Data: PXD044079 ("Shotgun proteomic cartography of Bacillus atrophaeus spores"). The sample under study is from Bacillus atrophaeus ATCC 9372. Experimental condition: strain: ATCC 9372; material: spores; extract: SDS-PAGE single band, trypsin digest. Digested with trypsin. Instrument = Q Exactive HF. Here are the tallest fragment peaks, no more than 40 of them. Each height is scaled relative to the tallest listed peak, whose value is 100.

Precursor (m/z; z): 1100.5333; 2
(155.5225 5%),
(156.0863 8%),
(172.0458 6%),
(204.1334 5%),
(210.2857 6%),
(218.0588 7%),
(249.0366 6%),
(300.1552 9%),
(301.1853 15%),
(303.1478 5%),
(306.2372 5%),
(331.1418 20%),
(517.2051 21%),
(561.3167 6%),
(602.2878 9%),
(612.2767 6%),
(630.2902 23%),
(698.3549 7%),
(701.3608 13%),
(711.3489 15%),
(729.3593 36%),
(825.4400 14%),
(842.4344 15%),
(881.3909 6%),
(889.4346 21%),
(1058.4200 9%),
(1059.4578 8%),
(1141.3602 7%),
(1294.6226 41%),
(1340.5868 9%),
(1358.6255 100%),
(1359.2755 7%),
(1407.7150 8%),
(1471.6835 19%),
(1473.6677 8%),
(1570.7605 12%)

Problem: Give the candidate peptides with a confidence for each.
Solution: C[Carbamidomethyl]GIGEIVIPENEPGSSIM[Oxidation]PGK - high

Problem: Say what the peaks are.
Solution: y13 (1358.63) | b12-NH3 (1294.62) | b7 (729.36) | b6 (630.29) | b5 (517.21) | y9 (889.43) | b3 (331.14) | y14 (1471.68) | b8 (842.43) | y3 (301.19) | b7-H2O (711.35) | y9-CH4SO (825.44) | a7 (701.36) | y15 (1570.76) | IGE internal (300.16) | b2 (218.06) | b6-H2O (612.28) | y5 (561.32) | y2 (204.13) | a3 (303.15)

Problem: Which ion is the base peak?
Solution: Ion: y13. m/z: 1358.6255. Corresponds to the last 13 residues (PENEPGSSIMPGK), charge 1+.

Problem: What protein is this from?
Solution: Fumarate hydratase class II (fumC, A0ABM5M0W0), residues 302 to 322.

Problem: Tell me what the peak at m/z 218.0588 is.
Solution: mz=218.0588; ion=b2; description=the first 2 residues (CG), charge 1+